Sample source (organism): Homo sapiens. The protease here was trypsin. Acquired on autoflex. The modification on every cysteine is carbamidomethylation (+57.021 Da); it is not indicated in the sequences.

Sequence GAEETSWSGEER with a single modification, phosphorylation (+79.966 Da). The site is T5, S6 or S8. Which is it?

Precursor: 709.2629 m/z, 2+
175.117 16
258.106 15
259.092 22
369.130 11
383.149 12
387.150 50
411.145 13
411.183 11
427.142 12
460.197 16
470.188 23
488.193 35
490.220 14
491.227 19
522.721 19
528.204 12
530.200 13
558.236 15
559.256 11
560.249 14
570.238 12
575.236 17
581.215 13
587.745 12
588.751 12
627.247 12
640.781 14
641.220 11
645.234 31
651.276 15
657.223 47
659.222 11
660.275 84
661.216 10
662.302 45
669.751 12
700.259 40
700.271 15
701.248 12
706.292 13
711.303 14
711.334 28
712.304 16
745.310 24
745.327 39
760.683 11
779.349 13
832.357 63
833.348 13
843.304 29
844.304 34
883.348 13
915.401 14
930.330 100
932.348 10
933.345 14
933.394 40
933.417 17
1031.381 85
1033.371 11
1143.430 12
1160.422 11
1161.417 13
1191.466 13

S8 carries the modification: GAEETSWS[Phospho]GEER. A fit to b_6 at 575.236, y_5 at 657.223 and y_6 at 843.304 is obtained with S8 and not with S6. Placement on S8 fits b_5 at 488.193, y_5 at 657.223 and y_7 at 930.330; placement on T5 does not.

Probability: 99%
Identified fragments: 175.117 [y_1]; 258.106 [b_3]; 259.092 [internal EE]; 387.150 [b_4]; 470.188 [b_5-H2O]; 488.193 [b_5]; 490.220 [y_4]; 559.256 [y_5-H3PO4]; 575.236 [b_6]; 645.234 [y_10^2+]; 657.223 [y_5]; 660.275 [p-H3PO4^2+]; 700.259 [p-H2O^2+]; 745.327 [y_6-H3PO4]; 832.357 [y_7-H3PO4]; 843.304 [y_6]; 930.330 [y_7]; 933.417 [y_8-H3PO4]; 1031.381 [y_8]; 1160.422 [y_9]; 1161.417 [y_9 isotope]